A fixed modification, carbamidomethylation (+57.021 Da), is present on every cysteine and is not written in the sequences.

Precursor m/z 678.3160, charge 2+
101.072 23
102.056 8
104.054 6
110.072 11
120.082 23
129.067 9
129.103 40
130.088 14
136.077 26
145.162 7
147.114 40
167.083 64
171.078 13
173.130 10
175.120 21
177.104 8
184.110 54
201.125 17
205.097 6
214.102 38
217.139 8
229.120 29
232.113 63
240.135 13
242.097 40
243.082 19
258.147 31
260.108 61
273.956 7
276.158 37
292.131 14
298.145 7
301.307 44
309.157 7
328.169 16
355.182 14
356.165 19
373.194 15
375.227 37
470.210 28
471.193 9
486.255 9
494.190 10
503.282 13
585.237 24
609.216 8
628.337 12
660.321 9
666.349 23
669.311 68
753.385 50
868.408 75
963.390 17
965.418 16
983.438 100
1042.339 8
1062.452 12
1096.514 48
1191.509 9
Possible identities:
- QMIDN(deam)SYQVEK, probability 99%
Precursor mass error: +7.3 ppm
Source protein: Chitinase-3-like protein 2 (CHI3L2, Q15782)
Residues: 189-199
Precursor neutral mass: 1354.617 Da
Order not fixed by the main ion series: Q1-M2
Fragment matches:
101.072 23 a1
102.056 8 immonium E
104.054 6 immonium M
110.072 11 ?
120.082 23 ?
129.067 9 ?
129.103 40 y1-H2O
130.088 14 y1-NH3
136.077 26 immonium Y
145.162 7 ?
147.114 40 y1
167.083 64 ?
171.078 13 ?
173.130 10 ?
175.120 21 ?
177.104 8 ?
184.110 54 ?
201.125 17 int ID-CO
205.097 6 ?
214.102 38 ?
217.139 8 ?
229.120 29 int ID
232.113 63 a2
240.135 13 ?
242.097 40 b2-H2O
243.082 19 b2-NH3
258.147 31 y2-H2O
260.108 61 b2
273.956 7 ?
276.158 37 y2
292.131 14 int YQ
298.145 7 ?
301.307 44 ?
309.157 7 ?
328.169 16 ?
355.182 14 b3-H2O
356.165 19 b3-NH3
373.194 15 b3
375.227 37 y3
470.210 28 b4-H2O
471.193 9 b4-NH3
486.255 9 y4-NH3
494.190 10 int N(deam)SYQ
503.282 13 y4
585.237 24 b5-H2O
609.216 8 ?
628.337 12 ?
660.321 9 ?
666.349 23 y5
669.311 68 prec-H2O++
753.385 50 y6
868.408 75 y7
963.390 17 b8-H2O
965.418 16 y8-H2O
983.438 100 y8
1042.339 8 ?
1062.452 12 b9-H2O
1096.514 48 y9
1191.509 9 b10-H2O

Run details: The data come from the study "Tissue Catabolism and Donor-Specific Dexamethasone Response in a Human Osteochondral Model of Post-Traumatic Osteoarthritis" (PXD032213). The sample was prepared from Homo sapiens. The sample: material: explant culture medium; clinical group: normal (Collins grade 0-1); treatment: mechanical injury + TNF-alpha/IL-6/sIL-6R; dose: 60% strain impact; 25 ng/mL TNF-alpha + 50 ng/mL IL-6 + 250 ng/mL sIL-6R; time: pooled medium days 3-21; medium: low-glucose phenol red-free DMEM. Digest: trypsin. Instrument: Q Exactive HF-X; fragmentation: HCD.